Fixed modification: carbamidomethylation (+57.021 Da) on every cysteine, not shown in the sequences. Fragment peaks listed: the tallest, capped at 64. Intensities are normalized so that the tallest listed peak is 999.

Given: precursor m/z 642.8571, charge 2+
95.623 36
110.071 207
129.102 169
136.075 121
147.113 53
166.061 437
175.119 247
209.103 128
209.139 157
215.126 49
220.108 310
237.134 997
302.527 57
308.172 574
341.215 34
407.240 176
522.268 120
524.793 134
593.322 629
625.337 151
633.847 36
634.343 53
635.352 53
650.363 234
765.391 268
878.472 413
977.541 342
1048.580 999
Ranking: {"VHAVIDKFAER": "99%"}
Mods: none
Formula: C58H93N17O16
Calculated mass: 1283.6986 Da
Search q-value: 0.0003
Identified fragments:
1048.580,y9
237.134,b2
593.322,y10^2
308.172,b3
878.472,y7
977.541,y8
765.391,y6
175.119,y1
650.363,y5
110.071,imm H
407.240,b4
209.139,a2
524.793,y9^2
209.103,int. HA
522.268,y4
635.352,b6
634.343,prec-NH3^2
633.847,prec-H2O^2

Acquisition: Sample details: organism: Frankia alni; strain: ACN14a. The protease used was trypsin. Mass spectrometer used: Q Exactive HF.